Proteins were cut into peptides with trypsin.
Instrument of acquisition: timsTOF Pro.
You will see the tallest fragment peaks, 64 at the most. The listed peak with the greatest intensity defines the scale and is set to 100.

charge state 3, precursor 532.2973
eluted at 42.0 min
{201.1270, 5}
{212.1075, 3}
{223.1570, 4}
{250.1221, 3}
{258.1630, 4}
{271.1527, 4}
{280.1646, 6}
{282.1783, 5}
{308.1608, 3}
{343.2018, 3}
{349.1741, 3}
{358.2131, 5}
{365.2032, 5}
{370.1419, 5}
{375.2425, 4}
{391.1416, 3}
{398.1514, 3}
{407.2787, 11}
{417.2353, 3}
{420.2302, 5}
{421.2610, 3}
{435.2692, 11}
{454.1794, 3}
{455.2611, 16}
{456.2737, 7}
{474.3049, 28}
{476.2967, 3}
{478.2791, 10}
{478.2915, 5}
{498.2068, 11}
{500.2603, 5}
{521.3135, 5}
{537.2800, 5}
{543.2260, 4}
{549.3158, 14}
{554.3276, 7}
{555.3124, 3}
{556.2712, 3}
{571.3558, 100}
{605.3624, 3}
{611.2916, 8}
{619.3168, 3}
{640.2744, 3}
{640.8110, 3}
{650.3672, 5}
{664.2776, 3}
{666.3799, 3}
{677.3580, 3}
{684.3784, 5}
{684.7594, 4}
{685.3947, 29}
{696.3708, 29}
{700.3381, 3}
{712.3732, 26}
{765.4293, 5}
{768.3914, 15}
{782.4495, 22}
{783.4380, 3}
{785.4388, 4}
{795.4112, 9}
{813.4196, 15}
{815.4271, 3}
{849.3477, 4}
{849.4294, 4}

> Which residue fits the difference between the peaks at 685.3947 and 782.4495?
Gap 97.0548: proline (P), residue mass 97.0528.

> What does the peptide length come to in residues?
14 residues long.

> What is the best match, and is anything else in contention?
AILHNYTPNPVTVR 99%

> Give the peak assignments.
y4 474.3049; y5 +P 571.3558; y6 +N 685.3947; y6(2+) 343.2018; y7 +P 782.4495; b4 435.2692; b5 +N 549.3158; b6 +Y 712.3732; b7 +T 813.4196; y3-NH3 358.2131; y5-NH3 554.3276; y7-NH3 765.4293; y11-NH3(2+) 640.8110; b7-H2O 795.4112; a5 521.3135; a6 684.3784; ILHN internal 478.2791

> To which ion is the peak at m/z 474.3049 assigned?
m/z 474.3049, ion y4, the last 4 residues (VTVR), charge 1+.

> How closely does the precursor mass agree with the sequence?
The calculated m/z equals 532.2949; accordingly, the error equals +4.6 ppm.

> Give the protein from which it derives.
Anaphylatoxin-like domain-containing protein (A0A8C9ZQH0, Sander lucioperca), residues 778 to 791; number of other genes with the same peptide: 4.

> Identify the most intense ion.
That's y5 at m/z 571.3558, in other words the last 5 residues (PVTVR), charge 1+.